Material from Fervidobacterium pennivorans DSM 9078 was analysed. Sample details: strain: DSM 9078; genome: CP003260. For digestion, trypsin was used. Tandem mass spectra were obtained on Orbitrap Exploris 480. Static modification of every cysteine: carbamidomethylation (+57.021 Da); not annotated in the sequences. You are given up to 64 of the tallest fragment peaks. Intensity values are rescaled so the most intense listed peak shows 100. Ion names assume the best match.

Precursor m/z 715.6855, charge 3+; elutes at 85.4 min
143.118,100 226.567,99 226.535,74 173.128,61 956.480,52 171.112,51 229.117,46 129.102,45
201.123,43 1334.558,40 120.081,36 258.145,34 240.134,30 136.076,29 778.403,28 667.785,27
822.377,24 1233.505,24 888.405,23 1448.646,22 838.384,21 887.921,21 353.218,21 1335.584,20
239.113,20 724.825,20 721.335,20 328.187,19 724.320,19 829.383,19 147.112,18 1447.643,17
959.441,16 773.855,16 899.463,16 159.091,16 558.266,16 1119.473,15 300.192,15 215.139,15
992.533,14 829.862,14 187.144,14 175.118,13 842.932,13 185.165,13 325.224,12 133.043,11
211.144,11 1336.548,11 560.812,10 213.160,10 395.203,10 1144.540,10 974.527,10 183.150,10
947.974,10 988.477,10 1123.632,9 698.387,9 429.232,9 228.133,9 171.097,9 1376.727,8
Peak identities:
133.043  imm. C(cam)
136.076  imm. Y
143.118  a(2)
171.112  b(2)
240.134  b(3)-H2O
258.145  b(3)
300.192  internal SIV
328.187  internal VEV
353.218  b(4)-H2O
395.203  y(3)
429.232  internal SIVE
558.266  y(4)
667.785  y(10)^2+
721.335  y(5)
724.320  y(11)^2+
724.825  y(11)^2+ iso1
773.855  y(12)^2+
822.377  y(6)
829.383  y(13)-H2O^2+
829.862  y(13)-NH3^2+
838.384  y(13)^2+
887.921  y(14)^2+
959.441  y(7)
1119.473  y(8)
1233.505  y(9)
1334.558  y(10)
1447.643  y(11)
1448.646  y(11) iso1
Best match: GISIVEVLTNCHTYYGRY (almost certain)
PTMs: only the fixed ones
Elemental formula: C96H145N25O29S
Monoisotopic mass: 2144.0361 Da
Error: -0.7 ppm
Explained intensity: 45%
Cleavages seen: 14 of 17
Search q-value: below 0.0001
Protein's organism: Fervidobacterium pennivorans
Measured neutral mass: 2144.035 Da
Termini: one end was not made by the enzyme